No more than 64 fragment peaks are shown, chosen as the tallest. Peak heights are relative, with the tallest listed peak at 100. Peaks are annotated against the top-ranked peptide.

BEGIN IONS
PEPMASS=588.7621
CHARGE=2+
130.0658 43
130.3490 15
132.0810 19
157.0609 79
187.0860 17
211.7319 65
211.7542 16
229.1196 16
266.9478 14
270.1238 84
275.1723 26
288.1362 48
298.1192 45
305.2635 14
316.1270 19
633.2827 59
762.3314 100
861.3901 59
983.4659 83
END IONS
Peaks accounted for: 275.1723 = y2, 633.2827 = y5, 762.3314 = y6, 861.3901 = y7, 316.1270 = b2, 298.1192 = b2-H2O, 288.1362 = a2, 229.1196 = int VE
Best candidate: EWVENDEQK
P(correct): 0.99
Mods: none; Elemental formula: C50H73N13O20; Monoisotopic mass: 1175.5095 Da; Error: +0.1 ppm; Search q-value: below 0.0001; Observed mass: 1175.510 Da

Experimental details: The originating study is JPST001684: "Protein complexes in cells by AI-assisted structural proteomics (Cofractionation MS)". Species sampled: Bacillus subtilis subsp. subtilis str. 168. The sample: strain: 168. The proteins had been digested by trypsin. Note that the instrument was Q Exactive.